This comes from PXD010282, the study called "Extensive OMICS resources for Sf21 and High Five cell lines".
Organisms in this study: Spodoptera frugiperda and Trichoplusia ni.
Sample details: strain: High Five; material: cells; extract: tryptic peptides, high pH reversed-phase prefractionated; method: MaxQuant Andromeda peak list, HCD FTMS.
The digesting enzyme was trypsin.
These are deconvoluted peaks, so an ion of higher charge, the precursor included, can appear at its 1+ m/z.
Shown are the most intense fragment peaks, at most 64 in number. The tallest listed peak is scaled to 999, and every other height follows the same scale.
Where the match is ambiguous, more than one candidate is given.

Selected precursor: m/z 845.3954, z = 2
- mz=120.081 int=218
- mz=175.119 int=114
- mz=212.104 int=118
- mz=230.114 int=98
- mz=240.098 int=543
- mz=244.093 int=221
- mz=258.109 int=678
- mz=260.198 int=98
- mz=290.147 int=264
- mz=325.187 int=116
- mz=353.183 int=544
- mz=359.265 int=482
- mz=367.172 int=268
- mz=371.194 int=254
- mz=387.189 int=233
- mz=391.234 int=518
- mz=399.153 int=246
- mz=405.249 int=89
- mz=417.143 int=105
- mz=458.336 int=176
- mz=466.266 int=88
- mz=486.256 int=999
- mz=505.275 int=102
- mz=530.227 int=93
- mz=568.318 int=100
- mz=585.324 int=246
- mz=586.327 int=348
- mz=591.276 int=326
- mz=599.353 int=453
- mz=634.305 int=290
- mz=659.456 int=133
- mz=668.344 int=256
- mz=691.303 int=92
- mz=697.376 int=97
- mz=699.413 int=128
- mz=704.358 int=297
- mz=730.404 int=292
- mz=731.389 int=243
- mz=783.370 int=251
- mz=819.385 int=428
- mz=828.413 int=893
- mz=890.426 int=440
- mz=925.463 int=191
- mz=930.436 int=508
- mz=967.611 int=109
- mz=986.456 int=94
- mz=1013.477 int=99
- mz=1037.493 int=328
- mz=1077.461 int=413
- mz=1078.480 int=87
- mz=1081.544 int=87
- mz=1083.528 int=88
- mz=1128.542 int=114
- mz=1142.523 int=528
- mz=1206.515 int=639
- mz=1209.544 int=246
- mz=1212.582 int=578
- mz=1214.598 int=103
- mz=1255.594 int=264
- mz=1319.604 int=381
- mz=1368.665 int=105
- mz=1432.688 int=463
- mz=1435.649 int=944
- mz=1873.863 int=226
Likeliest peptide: EQLLEM[Oxidation]FDYNPFK
Est. probability: 99%
Molecular formula: C78H112N16O24S
Share of listed intensity explained: 37%
Bond coverage: 9 of 12
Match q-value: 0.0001
Measured neutral mass: 1688.776 Da
Order not shown by the fragments: E1-Q2, P11-K13
Annotated peaks: {"y3 +PFK": 391.234, "y4 +N": 505.275, "y5 +Y": 668.344, "y6 +D": 783.370, "y7 +F": 930.436, "y8 +M[Oxidation]": 1077.461, "y9 +E": 1206.515, "y10 +L": 1319.604, "y11 +L": 1432.688, "b2 +EQ": 258.109, "b3 +L": 371.194, "y8-CH4SO": 1013.477, "y8-H2O²⁺": 530.227, "y9-CH4SO": 1142.523, "y10-CH4SO": 1255.594, "b2-H2O": 240.098, "b3-H2O": 353.183, "b4-H2O": 466.266, "a2": 230.114, "Imm-F": 120.081}